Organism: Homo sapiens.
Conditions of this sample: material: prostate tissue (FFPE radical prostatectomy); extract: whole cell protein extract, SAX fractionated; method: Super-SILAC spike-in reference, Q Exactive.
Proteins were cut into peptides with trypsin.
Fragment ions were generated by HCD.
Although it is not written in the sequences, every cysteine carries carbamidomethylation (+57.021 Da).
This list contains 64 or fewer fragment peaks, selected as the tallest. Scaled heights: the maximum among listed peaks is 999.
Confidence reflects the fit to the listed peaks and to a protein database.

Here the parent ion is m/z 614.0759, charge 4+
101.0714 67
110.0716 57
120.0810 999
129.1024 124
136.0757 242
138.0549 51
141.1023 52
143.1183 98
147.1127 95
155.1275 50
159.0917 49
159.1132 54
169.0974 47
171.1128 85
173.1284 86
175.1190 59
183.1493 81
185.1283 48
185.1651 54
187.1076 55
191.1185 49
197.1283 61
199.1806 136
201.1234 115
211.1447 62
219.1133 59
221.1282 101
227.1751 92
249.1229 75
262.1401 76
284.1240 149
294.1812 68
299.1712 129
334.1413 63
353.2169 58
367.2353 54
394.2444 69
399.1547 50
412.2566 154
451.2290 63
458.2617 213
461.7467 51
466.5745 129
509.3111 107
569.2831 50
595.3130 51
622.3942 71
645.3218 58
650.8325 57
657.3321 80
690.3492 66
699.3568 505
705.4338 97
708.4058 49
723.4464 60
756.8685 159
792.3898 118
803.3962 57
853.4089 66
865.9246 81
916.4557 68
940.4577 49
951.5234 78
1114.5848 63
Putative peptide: QGLLPLTFADPADYN(deam)KIHPVDK - high
Mods: deamidation on N15
Elemental formula: C113H173N27O34
Mass error: +4.3 ppm
Share of listed intensity explained: 81%
Bond coverage: 15 of 21
From protein: Aconitate hydratase, mitochondrial (ACO2, Q99798)
Protein positions: 702-723
Protein's organism: Homo sapiens
Neutral mass: 2452.274 Da
Residues the ladder does not order: Q1-L3, A12-D13, N15-K16, I17-H18, P19-V20
Identified fragments:
m/z 147.1127: y1
m/z 262.1401: y2
m/z 458.2617: y4
m/z 708.4058: y6
m/z 951.5234: y8
m/z 1114.5848: y9
m/z 650.8325: y11++
m/z 699.3568: y12++
m/z 466.5745: y12+++
m/z 756.8685: y13++
m/z 792.3898: y14++
m/z 865.9246: y15++
m/z 916.4557: y16++
m/z 299.1712: b3
m/z 412.2566: b4
m/z 509.3111: b5
m/z 622.3942: b6
m/z 723.4464: b7
m/z 129.1024: y1-H2O
m/z 690.3492: y12-H2O++
m/z 394.2444: b4-H2O
m/z 705.4338: b7-H2O
m/z 101.0714: a1
m/z 141.1023: int(PA-CO)
m/z 143.1183: int(GL-CO)
m/z 169.0974: int(PA)
m/z 171.1128: int(GL)
m/z 183.1493: int(LP-CO)
m/z 191.1185: int(FA-CO)
m/z 197.1283: int(PV)
m/z 199.1806: int(LL-CO)
m/z 211.1447: int(LP)
m/z 219.1133: int(FA)
m/z 221.1282: int(TF-CO)
m/z 227.1751: int(LL)
m/z 249.1229: int(TF)
m/z 284.1240: int(ADP)
m/z 334.1413: int(FAD)
m/z 399.1547: int(DPAD)
m/z 645.3218: int(PLTFAD)
m/z 110.0716: immonium H
m/z 120.0810: immonium F
m/z 136.0757: immonium Y